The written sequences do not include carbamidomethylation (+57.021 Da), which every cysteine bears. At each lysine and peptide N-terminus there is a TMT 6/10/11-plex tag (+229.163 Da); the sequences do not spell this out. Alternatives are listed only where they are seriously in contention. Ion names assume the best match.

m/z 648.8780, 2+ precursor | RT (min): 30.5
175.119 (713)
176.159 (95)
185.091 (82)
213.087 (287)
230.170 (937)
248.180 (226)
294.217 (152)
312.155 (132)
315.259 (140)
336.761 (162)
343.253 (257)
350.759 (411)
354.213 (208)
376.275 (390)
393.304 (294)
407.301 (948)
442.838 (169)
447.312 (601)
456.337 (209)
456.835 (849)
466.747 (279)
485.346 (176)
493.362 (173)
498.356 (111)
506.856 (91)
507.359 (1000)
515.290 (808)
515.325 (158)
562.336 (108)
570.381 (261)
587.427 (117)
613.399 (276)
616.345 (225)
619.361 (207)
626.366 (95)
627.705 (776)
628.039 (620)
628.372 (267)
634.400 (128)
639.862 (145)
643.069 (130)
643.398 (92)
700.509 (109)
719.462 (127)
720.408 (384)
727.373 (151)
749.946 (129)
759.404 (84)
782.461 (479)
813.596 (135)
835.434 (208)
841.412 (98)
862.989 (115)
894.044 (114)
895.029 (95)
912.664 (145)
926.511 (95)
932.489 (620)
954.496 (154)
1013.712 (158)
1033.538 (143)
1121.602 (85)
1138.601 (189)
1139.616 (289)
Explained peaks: y1 +R = 175.119; y5 = 515.290; y7 +PD = 727.373; y8 +N = 841.412; y9 +L = 954.496; b1 +L = 343.253; b2 +L = 456.337; b3 +N = 570.381; b5 +PD = 782.461; b7 +GS = 926.511; y3-NH3 = 354.213; a1 = 315.259; parent-H2O^2 = 639.862; cleaved tag = 230.170
Proposed peptide: LLNPDGSPVR [very high]
Molecular formula: C54[13C]4H98N15[15N]O17
Precursor error: +1.1 ppm
Matched intensity: 26%
Bonds covered: 6 of 9
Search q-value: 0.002
Measured neutral mass: 1295.741 Da

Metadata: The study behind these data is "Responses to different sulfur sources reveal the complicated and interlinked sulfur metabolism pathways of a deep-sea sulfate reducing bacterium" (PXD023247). The origin of the sample is Oceanidesulfovibrio marinus. Sample conditions: run type: fraction series; strain: CS1; material: cells. Digestion was done with trypsin. Fragmentation by HCD; spectra measured on Q Exactive Plus.